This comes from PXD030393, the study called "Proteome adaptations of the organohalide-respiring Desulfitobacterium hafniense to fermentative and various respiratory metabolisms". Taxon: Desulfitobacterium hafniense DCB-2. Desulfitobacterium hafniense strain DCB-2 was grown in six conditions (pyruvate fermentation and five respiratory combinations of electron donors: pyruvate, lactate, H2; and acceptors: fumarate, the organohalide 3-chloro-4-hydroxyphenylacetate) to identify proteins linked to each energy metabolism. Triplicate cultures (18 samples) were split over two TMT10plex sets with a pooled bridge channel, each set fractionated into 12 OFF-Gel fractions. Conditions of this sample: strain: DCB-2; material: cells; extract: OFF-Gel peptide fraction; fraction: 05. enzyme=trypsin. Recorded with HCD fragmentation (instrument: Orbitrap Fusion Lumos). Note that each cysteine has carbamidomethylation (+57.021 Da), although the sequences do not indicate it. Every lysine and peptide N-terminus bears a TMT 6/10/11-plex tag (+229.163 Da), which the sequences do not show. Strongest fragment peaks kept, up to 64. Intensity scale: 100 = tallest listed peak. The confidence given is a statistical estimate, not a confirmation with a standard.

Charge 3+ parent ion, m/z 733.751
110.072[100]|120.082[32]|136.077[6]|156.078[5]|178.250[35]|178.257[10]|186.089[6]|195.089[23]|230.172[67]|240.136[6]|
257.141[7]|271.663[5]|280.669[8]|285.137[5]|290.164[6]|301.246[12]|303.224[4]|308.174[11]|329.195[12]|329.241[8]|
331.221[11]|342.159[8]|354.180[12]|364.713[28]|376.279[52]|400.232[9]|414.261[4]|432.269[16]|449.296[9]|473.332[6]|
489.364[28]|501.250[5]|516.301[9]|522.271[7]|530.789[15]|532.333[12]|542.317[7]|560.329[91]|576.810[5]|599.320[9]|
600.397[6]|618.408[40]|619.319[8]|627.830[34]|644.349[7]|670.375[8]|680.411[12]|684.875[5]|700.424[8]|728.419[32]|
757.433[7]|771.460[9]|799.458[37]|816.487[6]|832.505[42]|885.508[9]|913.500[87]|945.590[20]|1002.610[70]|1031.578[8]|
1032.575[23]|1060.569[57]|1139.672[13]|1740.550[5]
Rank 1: TTQPAANFHGIVDELK
Match probability: 99%
Calculated mass: 2198.2101 Da
Intensity explained: 80%
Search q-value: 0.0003
Organism: Desulfitobacterium hafniense
Measured neutral mass: 2198.231 Da
Fragment assignments: 110.072 immonium H, 120.082 immonium F, 186.089 internal AN, 195.089 internal HG, 230.172 intact tag, 240.136 internal PAA, 257.141 internal FH-CO, 285.137 internal FH, 303.224 a1, 308.174 internal HGI, 331.221 b1, 342.159 internal FHG, 354.180 internal PAAN, 376.279 y1, 414.261 b2-H2O, 432.269 b2, 489.364 y2, 501.250 internal PAANF, 532.333 a3, 542.317 b3-H2O, 560.329 b3, 599.320 b9++, 600.397 y3-H2O, 618.408 y3, 619.319 b10-NH3++, 627.830 b10++, 700.424 a5, 728.419 b5, 771.460 a6, 799.458 b6, 832.505 y5, 885.508 a7, 913.500 b7, 945.590 y6, 1002.610 y7, 1032.575 a8, 1060.569 b8, 1139.672 y8